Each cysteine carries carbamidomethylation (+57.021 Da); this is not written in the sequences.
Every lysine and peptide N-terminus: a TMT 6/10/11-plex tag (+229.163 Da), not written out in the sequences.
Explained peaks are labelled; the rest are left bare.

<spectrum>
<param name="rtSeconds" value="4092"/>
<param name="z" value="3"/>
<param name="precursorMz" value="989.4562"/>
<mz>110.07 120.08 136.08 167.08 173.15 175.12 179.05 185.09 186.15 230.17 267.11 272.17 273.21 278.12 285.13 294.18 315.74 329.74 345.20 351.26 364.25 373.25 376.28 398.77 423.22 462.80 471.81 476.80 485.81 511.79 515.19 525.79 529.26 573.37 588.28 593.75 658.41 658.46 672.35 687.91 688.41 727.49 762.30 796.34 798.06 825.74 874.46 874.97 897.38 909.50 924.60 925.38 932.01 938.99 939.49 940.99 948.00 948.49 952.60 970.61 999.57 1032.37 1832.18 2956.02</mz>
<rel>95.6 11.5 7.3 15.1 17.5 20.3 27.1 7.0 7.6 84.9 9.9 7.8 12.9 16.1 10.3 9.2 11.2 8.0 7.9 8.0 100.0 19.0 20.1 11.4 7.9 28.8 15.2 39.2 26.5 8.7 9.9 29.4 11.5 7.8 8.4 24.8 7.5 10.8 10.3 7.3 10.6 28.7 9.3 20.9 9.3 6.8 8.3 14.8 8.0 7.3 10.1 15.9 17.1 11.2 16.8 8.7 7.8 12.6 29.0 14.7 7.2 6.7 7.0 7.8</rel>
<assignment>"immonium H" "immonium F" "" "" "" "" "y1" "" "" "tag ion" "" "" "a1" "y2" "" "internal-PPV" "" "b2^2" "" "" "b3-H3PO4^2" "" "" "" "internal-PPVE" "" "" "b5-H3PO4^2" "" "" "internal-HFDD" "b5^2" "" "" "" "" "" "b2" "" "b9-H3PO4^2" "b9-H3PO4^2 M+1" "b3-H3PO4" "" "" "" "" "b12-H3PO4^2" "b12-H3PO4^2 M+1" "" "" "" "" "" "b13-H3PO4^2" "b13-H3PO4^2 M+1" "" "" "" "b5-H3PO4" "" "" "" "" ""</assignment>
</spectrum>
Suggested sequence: AKS(+79.97)PQPPVEEEDEHFDDTVVC (confidence 75%)
Observed mass: 2965.347 Da

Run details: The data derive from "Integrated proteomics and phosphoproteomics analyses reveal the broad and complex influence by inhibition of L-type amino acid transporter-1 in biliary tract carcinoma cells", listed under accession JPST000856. Species of origin: Homo sapiens. Sample conditions: strain: HuCCT1; material: biliary tract cancer cells; extract: IMAC phosphopeptide enrichment. Proteins were subjected to digestion with trypsin. Analysis was carried out on Q Exactive.